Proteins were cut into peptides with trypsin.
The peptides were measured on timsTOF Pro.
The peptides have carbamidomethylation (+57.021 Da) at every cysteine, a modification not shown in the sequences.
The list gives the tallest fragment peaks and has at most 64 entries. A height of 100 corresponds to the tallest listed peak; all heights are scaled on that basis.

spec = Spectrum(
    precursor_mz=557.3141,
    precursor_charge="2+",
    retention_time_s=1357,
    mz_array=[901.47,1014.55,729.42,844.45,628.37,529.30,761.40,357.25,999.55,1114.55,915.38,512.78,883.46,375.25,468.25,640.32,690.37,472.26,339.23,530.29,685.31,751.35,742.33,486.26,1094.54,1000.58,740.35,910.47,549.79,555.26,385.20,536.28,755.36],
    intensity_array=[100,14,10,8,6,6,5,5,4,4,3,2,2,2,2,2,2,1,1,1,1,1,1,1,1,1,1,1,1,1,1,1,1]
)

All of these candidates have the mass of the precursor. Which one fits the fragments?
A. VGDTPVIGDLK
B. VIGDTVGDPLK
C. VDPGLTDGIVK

B; VIGDTVGDPLK.

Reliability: 0.99
Identified fragments: 357.25 = y3, 529.30 = y5, 628.37 = y6, 729.42 = y7, 844.45 = y8, 901.47 = y9, 1014.55 = y10, 486.26 = b5, 883.46 = y9-H2O, 468.25 = b5-H2O